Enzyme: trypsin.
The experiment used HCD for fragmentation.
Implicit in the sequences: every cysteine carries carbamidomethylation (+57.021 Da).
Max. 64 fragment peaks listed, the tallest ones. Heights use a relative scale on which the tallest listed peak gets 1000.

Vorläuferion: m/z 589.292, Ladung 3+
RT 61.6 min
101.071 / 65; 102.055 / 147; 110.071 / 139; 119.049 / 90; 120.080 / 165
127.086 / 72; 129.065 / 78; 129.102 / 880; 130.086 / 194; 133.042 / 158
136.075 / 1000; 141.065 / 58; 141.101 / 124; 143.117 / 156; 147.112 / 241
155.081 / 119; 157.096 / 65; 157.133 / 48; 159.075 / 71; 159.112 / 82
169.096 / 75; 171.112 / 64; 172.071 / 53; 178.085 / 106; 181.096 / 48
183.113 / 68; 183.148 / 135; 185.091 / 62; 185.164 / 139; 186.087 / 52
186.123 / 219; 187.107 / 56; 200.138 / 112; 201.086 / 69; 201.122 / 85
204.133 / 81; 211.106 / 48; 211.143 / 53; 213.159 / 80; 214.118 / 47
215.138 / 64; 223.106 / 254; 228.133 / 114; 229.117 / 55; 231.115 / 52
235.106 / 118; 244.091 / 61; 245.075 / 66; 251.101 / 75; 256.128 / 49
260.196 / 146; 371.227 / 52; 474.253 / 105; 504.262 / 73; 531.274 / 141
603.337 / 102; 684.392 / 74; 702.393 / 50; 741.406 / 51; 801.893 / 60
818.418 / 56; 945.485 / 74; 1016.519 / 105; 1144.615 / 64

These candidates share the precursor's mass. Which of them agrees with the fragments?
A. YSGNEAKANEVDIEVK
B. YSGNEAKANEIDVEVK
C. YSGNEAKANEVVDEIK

The answer is C, YSGNEAKANEVVDEIK. The number of matched b and y ions is 8 for A, 7 for B and 10 for C.

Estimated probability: 99%
Assignments:
102.055 → imm E
129.102 → y1-H2O
130.086 → y1-NH3
136.075 → imm Y
147.112 → y1
223.106 → a2
251.101 → b2
260.196 → y2
371.227 → y3-H2O
504.262 → y4
603.337 → y5
684.392 → y6-H2O
702.393 → y6
801.893 → y15^2
945.485 → y8
1016.519 → y9
1144.615 → y10